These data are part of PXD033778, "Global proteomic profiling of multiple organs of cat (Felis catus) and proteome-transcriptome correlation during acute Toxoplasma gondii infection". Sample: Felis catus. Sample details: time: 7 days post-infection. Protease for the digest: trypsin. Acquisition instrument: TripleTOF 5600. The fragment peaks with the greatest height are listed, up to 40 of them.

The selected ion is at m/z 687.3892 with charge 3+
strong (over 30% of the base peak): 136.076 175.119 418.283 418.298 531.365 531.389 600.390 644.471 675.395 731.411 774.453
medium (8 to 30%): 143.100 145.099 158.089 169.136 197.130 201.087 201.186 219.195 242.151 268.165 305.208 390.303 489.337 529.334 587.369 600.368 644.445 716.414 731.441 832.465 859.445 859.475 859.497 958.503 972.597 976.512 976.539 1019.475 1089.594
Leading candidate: (+304.21)-IAEGVNSLLQMAGLLAR 90%
Modified residues: an iTRAQ 8-plex tag on the N-terminus
Formula: C83[13C]7H158N25[15N]O26S
Theoretical neutral mass: 2059.1766 Da
Protein: Replication factor C subunit 2 (RFC2, A0ABI8A306)
Species: Felis catus
Precursor neutral mass: 2059.146 Da
Residues whose order the peaks leave open: E3-G4, N6-L9, A12-A16
Ion assignments:
* 175.119 = y1+
* 242.151 = internal AGL
* 390.303 = a1+
* 418.298 = b1+
* 489.337 = b2+
* 600.368 = b3-H2O+
* 600.390 = y6+
* 675.395 = b4+
* 731.411 = y7+
* 774.453 = b5+
* 859.475 = y8+
* 958.503 = b7-NH3+